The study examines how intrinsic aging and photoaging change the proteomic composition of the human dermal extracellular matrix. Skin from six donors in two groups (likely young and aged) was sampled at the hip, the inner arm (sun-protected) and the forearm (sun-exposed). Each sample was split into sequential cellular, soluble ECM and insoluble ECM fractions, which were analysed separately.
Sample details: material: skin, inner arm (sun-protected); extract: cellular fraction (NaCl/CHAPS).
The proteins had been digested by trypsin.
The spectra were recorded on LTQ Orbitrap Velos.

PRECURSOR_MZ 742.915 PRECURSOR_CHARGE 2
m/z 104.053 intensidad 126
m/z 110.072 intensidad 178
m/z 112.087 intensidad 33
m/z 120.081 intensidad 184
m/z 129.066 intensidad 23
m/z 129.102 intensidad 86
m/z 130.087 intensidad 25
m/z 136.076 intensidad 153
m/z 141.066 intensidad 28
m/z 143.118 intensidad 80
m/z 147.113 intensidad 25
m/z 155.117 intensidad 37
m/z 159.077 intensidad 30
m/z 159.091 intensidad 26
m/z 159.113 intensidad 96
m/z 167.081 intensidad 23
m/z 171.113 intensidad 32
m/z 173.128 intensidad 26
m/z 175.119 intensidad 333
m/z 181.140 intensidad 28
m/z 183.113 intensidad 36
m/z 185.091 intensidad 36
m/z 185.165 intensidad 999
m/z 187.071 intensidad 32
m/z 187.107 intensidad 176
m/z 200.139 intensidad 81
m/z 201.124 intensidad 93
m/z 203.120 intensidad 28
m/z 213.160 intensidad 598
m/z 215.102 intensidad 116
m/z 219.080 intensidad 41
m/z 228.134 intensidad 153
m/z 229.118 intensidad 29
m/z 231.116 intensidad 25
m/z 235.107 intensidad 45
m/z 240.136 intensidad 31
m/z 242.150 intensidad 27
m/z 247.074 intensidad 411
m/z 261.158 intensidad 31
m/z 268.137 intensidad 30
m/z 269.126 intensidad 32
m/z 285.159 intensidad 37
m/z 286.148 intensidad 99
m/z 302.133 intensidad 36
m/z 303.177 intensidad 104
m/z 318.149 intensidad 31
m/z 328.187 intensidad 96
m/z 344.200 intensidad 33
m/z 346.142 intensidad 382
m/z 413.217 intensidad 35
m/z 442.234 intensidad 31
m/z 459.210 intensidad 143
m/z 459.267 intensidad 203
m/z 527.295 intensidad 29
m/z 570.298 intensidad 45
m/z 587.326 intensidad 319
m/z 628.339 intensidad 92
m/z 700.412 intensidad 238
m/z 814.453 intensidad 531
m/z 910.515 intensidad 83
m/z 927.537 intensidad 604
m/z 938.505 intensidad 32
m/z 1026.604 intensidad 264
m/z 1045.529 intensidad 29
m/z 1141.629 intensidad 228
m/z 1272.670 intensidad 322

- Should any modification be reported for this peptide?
  No reportable modification.

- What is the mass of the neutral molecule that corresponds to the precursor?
  Multiplying (m/z − 1.00728) by 2 gives a neutral mass of 1483.815 Da.

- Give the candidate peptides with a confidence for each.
  LVMDVLNIQGVQR (99%)

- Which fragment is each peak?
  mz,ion
175.119,y1+ +R
303.177,y2+ +Q
459.267,y4+ +GV
587.326,y5+ +Q
700.412,y6+ +I
814.453,y7+ +N
927.537,y8+ +L
1026.604,y9+ +V
1141.629,y10+ +D
1272.670,y11+ +M
213.160,b2+ +LV
344.200,b3+ +M
286.148,y2-NH3+
570.298,y5-NH3+
910.515,y8-NH3+
185.165,a2+
187.107,int DV-CO
200.139,int LN-CO
203.120,int VM-CO
215.102,int DV
219.080,int MD-CO
228.134,int LN
231.116,int VM
242.150,int IQ
247.074,int MD
328.187,int DVL
346.142,int VMD
413.217,int NIQG
104.053,immonium M
112.087,immonium R-NH3

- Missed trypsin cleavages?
  None present.

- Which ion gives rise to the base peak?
  Peak at m/z 185.165, assigned a2+: the first 2 residues (LV), charge 1+, minus CO.

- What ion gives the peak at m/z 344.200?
  m/z 344.200: b3+, the first 3 residues (LVM), charge 1+.

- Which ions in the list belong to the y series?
  y1, y2, y4, y5, y6, y7, y8, y9, y10 and y11.